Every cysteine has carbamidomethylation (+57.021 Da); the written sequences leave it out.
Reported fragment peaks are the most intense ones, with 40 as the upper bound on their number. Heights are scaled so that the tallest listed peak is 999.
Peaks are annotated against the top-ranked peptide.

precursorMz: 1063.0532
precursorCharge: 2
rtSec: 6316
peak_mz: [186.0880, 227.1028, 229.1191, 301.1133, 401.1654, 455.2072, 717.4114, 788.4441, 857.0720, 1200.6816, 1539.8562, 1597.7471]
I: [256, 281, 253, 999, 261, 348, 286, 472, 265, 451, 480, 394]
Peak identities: y7 (717.4114), y8 (788.4441), y12 (1200.6816), y15 (1539.8562), b2 (186.0880), b3 (301.1133), int. PE (227.1028), int. DL (229.1191), int. DLGD (401.1654)
Proposed sequence: GQDLGDPEIDALLAAGITQ(deam)VK, probability 0.80 or another sequence or form, probability 0.20

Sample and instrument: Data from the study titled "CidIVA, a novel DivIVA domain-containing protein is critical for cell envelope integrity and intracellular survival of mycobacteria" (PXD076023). Conditions of this sample: organism: Mycobacterium smegmatis; material: cell lysate immunoprecipitate; treatment: anti-FLAG pull-down; time: 12 h growth. enzyme=trypsin. Instrument and fragmentation method: orbitrap, HCD.